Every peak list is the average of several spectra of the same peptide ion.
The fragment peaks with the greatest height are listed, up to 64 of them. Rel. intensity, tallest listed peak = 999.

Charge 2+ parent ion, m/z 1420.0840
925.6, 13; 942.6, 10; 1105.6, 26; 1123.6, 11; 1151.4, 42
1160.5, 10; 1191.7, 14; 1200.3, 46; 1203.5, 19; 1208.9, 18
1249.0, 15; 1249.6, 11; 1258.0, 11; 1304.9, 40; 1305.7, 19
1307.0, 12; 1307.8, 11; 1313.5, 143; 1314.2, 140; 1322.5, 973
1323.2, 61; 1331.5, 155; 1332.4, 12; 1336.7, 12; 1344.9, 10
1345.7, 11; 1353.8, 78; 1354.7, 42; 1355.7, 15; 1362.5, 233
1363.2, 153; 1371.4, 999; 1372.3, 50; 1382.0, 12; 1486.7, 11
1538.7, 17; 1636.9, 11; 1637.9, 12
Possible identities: {"NLDNYTYNEKVS[+79.9663]DYS[+79.9663]NEKNNVR": "about even", "NLDNYTYNEKVS[+79.9663]DY[+79.9663]SNEKNNVR": "less likely", "NLDNYT[+79.9663]YNEKVSDYS[+79.9663]NEKNNVR": "less likely"}
The peaks do not settle the modification site.
Annotated peaks, taking the likeliest candidate:
925.6, 13 ?; 942.6, 10 ?; 1105.6, 26 y9-98; 1123.6, 11 ?; 1151.4, 42 ?
1160.5, 10 ?; 1191.7, 14 ?; 1200.3, 46 y19-98^2; 1203.5, 19 ?; 1208.9, 18 ?
1249.0, 15 ?; 1249.6, 11 ?; 1258.0, 11 ?; 1304.9, 40 ?; 1305.7, 19 ?
1307.0, 12 ?; 1307.8, 11 ?; 1313.5, 143 ?; 1314.2, 140 y21-98^2; 1322.5, 973 ?
1323.2, 61 ?; 1331.5, 155 ?; 1332.4, 12 ?; 1336.7, 12 ?; 1344.9, 10 ?
1345.7, 11 ?; 1353.8, 78 ?; 1354.7, 42 ?; 1355.7, 15 ?; 1362.5, 233 ?
1363.2, 153 y21^2; 1371.4, 999 precursor-98^2; 1372.3, 50 ?; 1382.0, 12 ?; 1486.7, 11 y12-98
1538.7, 17 b13-98; 1636.9, 11 ?; 1637.9, 12 ?

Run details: The sample material stems from Plasmodium falciparum. The experiment used CID for fragmentation. Fragment masses are of low resolution, good to about 0.5 m/z.